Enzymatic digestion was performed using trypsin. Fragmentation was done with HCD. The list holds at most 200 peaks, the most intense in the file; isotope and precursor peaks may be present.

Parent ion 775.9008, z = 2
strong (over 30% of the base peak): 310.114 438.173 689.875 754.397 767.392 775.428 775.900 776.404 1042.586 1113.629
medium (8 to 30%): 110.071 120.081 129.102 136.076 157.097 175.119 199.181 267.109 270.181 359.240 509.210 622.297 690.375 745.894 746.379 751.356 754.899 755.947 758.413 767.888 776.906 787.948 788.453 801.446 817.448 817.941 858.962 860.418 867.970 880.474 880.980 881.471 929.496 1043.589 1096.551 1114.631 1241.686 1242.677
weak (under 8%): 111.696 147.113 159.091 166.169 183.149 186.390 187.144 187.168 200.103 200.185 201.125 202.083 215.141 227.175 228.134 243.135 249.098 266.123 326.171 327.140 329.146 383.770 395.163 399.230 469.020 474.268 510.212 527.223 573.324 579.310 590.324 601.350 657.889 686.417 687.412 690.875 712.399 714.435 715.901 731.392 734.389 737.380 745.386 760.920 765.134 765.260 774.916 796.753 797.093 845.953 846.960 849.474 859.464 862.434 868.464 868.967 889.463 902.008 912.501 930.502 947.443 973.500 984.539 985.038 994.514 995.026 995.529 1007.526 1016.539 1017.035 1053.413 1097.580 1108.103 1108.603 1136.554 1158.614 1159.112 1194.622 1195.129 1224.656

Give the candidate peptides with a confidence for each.
[Carbamyl]-EHQALQDLVDLAR
Confidence: high

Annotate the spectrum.
775.900 → precursor++
776.404 → precursor++ isotope
689.875 → y12++
1113.629 → y10+
1042.586 → y9+
767.392 → precursor-NH3++
310.114 → b2+
438.173 → b3+
1241.686 → y11+
767.888 → precursor-NH3++ isotope
509.210 → b4+
690.375 → y12++ isotope
776.906 → precursor++ 2nd isotope
1114.631 → y10+ isotope
110.071 → H immonium
622.297 → b5+
175.119 → y1+
359.240 → y3+
801.446 → y7+
1043.589 → y9+ isotope
686.417 → y6+
1224.656 → y11-NH3+
474.268 → y4+
690.875 → y12++ 2nd isotope
510.212 → b4+ isotope

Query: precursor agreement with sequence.
From the calculated m/z, 775.8997, an error of +1.4 ppm follows.